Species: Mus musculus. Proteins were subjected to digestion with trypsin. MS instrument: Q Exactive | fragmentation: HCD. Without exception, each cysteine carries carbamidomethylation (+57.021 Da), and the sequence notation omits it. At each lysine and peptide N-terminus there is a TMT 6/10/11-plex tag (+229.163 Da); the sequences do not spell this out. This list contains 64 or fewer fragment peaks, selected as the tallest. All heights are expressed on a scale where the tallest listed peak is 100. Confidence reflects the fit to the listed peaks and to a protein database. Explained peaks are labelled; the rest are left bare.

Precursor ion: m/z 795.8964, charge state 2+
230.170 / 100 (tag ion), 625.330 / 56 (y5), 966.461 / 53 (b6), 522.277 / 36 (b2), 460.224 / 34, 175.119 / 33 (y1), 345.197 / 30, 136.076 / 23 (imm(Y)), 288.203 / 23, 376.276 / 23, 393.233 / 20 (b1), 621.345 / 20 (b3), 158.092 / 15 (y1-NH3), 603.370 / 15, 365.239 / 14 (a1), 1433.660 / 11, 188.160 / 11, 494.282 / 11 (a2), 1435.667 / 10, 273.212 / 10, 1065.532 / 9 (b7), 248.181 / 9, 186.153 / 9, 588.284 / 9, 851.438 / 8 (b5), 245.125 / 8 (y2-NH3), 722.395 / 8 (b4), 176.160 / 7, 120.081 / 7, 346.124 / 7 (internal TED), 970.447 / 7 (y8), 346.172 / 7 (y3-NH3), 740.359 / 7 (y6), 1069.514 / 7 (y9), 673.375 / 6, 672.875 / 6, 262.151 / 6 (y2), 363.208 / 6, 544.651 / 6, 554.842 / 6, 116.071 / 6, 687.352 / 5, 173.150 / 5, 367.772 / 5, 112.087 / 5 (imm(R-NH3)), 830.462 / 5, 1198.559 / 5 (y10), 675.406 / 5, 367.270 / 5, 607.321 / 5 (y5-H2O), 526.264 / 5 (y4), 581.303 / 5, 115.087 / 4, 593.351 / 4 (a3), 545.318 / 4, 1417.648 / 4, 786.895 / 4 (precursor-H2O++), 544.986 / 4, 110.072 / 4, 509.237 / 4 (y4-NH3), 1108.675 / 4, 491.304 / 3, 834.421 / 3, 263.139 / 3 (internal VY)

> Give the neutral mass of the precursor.
Multiplying (m/z − 1.00728) by 2 gives a neutral mass of 1589.778 Da.

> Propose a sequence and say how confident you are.
YEVTEDVYTSR
Certainty: confident, 99%

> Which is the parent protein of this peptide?
DCC-interacting protein 13-alpha (Appl1, Q8K3H0), residues 161 to 171; the same sequence is also encoded elsewhere (other genes: 1).

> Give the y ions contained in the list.
y1, y2, y4, y5, y6, y8, y9 and y10.

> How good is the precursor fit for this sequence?
The calculated m/z equals 795.8961; accordingly, the error equals +0.4 ppm.

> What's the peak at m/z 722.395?
Ion b4 is the peak at m/z 722.395: the first 4 residues (YEVT), charge 1+.